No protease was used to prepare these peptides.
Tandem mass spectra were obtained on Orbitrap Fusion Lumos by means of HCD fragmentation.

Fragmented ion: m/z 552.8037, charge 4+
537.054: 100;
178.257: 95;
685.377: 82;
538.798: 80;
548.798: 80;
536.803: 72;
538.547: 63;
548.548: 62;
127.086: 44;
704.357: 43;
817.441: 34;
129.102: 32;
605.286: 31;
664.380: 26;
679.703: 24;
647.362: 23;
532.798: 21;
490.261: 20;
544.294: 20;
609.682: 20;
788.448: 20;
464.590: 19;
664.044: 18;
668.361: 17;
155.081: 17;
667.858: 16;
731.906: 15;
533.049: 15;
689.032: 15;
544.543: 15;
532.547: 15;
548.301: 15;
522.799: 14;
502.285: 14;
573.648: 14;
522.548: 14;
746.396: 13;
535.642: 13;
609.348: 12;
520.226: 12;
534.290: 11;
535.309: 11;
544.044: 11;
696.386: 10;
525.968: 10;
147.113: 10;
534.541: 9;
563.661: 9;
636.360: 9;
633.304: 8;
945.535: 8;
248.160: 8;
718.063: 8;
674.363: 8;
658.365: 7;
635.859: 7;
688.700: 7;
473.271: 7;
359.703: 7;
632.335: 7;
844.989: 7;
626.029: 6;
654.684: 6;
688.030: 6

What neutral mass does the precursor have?
2207.186 Da = 4 × (m/z − 1.00728).

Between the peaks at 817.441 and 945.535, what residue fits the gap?
A residue mass of 128.095, that of lysine (K), matches the observed gap of 128.094.

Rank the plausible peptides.
1. GPNNHLLKNM[Oxidation]KKIVDQNTK, 0.99

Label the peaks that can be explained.
a2 at 127.09, y1-H2O at 129.10, y1 at 147.11, b2 at 155.08, y2 at 248.16, b12^3 at 464.59, y8^2 at 473.27, y4 at 490.26, b13^3 at 502.29, b5 at 520.23, y13^3 at 525.97, b14^3 at 535.31, b14^3 M+1 at 535.64, precursor-CH4SO^4 at 536.80, precursor-CH4SO^4 M+1 at 537.05, y18^4 at 538.55, y18^4 M+1 at 538.80, precursor-H2O^4 at 548.30, precursor-NH3^4 at 548.55, precursor-NH3^4 M+1 at 548.80, y14^3 at 563.66, b15^3 at 573.65, y5 at 605.29, y15^3 at 609.35, y15^3 M+1 at 609.68, b11^2 at 632.34, b6 at 633.30, y11-CH4SO^2 at 635.86, y11-CH4SO^2 M+1 at 636.36, y16^3 at 647.36, y11^2 at 667.86, y11^2 M+1 at 668.36, y17^3 at 685.38, b18^3 at 688.03, b12^2 at 696.39, y6 at 704.36, y12^2 at 731.91, b7 at 746.40, y13^2 at 788.45, y7 at 817.44, y14^2 at 844.99, y8 at 945.54